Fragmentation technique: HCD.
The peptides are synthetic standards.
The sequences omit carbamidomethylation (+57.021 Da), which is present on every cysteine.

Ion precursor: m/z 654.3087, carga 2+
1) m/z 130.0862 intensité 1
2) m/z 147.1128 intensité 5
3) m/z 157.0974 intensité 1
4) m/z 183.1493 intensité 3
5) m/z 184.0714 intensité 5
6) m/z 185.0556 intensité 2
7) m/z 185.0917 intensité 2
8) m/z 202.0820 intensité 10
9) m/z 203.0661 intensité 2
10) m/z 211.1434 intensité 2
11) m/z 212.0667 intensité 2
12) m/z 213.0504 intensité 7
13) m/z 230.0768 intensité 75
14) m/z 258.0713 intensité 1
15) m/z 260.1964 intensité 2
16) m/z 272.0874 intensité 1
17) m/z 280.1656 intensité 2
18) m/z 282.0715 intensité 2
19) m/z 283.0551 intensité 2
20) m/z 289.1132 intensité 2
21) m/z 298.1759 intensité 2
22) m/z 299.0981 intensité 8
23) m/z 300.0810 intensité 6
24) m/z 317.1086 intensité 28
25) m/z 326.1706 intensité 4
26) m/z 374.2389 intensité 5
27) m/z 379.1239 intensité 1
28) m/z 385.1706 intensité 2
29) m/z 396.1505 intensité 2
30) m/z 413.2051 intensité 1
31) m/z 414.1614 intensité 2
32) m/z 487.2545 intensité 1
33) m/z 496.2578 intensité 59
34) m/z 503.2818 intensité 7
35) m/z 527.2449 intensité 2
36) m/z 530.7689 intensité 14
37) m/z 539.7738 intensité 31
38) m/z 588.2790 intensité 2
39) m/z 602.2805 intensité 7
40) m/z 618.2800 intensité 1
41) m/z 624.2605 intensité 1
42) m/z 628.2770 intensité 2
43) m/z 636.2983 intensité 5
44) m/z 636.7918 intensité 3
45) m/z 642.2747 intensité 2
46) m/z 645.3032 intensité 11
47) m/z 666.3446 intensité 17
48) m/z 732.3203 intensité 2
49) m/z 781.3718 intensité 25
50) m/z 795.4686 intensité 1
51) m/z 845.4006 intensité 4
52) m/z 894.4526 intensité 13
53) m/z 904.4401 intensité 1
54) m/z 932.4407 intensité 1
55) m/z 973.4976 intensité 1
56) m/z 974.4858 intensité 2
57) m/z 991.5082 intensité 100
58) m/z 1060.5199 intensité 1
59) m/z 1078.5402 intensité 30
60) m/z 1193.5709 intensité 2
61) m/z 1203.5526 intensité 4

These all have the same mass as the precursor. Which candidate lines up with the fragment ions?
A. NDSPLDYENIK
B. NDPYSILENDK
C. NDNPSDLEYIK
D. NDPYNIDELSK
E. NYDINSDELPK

A, NDSPLDYENIK.

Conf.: firm
Interpreted peaks: 147.1128 y1+, 260.1964 y2+, 374.2389 y3+, 503.2818 y4+, 666.3446 y5+, 781.3718 y6+, 894.4526 y7+, 991.5082 y8+, 496.2578 y8++, 1078.5402 y9+, 539.7738 y9++, 1193.5709 y10+, 230.0768 b2+, 317.1086 b3+, 414.1614 b4+, 527.2449 b5+, 642.2747 b6+, 130.0862 y1-NH3+, 973.4976 y8-H2O+, 974.4858 y8-NH3+, 487.2545 y8-H2O++, 1060.5199 y9-H2O+, 530.7689 y9-H2O++, 588.2790 y10-H2O++, 212.0667 b2-H2O+, 213.0504 b2-NH3+, 299.0981 b3-H2O+, 300.0810 b3-NH3+, 396.1505 b4-H2O+, 624.2605 b6-H2O+, 202.0820 a2+, 289.1132 a3+, 645.3032 precursor-H2O++, 157.0974 int. SP-CO, 183.1493 int. PL-CO, 185.0556 int. DS-H2O, 185.0917 int. SP, 203.0661 int. DS, 211.1434 int. PL, 280.1656 int. SPL-H2O, 298.1759 int. SPL, 326.1706 int. PLD, 413.2051 int. DSPL, 618.2800 int. PLDYE, 732.3203 int. PLDYEN